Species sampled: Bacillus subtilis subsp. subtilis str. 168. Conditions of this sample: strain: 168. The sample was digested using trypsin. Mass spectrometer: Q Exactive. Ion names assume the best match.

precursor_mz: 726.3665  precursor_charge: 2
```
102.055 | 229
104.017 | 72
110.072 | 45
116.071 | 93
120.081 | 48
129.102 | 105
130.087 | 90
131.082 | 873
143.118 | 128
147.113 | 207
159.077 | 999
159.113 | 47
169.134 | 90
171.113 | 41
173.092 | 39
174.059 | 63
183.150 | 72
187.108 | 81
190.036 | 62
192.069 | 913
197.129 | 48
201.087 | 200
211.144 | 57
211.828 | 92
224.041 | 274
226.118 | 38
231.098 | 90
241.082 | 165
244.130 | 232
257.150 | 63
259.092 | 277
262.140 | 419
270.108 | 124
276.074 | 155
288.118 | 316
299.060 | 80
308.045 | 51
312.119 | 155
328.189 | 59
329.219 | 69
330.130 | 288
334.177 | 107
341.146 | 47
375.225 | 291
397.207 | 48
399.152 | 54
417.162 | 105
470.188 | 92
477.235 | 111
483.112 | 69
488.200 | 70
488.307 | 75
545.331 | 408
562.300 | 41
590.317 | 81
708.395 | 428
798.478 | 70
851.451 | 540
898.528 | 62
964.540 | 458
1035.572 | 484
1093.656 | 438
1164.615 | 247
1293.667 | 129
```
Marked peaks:
immonium E 102.055
y1-H2O 129.102
y1-NH3 130.087
a2 131.082
internal GL-CO 143.118
y1 147.113
b2 159.077
internal GL 171.113
internal AE-CO 173.092
internal AE 201.087
internal EE-CO 231.098
internal EE-H2O 241.082
y2-H2O 244.130
internal LE(+14.02) 257.150
internal EE 259.092
y2 262.140
b3-H2O 270.108
b3 288.118
internal AEE-H2O 312.119
internal ALE(+14.02) 328.189
internal AEE 330.130
internal YGL 334.177
y3 375.225
b4-H2O 399.152
b4 417.162
b5-H2O 470.188
internal LE(+14.02)YG 477.235
b5 488.200
y4 488.307
y5 545.331
y6 708.395
y7 851.451
y8 964.540
y9 1035.572
y10 1164.615
y11 1293.667
Call: SAEEALE(+14.02)YGLIDK
Estimated confidence: 0.90
Mods: methylation on E7 | Error: -0.5 ppm | Matched intensity: 72% | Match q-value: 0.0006 | Species: Bacillus subtilis | Measured neutral mass: 1450.718 Da | Residues the ladder does not order: S1-A2